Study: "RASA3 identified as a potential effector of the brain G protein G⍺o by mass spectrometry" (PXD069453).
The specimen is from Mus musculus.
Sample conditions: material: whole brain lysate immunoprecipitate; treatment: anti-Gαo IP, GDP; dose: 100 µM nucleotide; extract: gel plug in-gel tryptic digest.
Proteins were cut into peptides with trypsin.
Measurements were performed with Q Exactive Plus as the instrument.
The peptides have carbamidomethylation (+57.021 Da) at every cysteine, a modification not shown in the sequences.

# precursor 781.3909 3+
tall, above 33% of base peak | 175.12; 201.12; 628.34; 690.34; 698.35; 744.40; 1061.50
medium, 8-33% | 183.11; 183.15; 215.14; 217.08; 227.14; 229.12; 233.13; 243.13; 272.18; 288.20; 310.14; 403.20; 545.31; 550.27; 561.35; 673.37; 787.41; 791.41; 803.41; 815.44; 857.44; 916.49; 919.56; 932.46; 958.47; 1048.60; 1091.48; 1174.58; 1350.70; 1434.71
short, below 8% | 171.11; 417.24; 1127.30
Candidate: (pyro)-QVPPDLFQPYIEEICQNLR
Estimated probability: 0.90
Other possibilities: none in contention
PTMs: cyclisation to pyroglutamate on the N-terminus; Monoisotopic mass: 2341.1413 Da; Mass error: +4.1 ppm; Matched intensity: 34%; Bonds covered: 8 of 18; Source protein: Beta-adrenergic receptor kinase 1 (Grk2, Q99MK8); Precursor neutral mass: 2341.151 Da
Fragment assignments:
- y1, 175.12
- a2, 183.11
- y2, 288.20
- internal PPD, 310.14
- y5, 690.34
- internal PPDLFQ, 698.35
- y6, 803.41
- y7, 932.46
- y8, 1061.50
- y9, 1174.58
- y11, 1434.71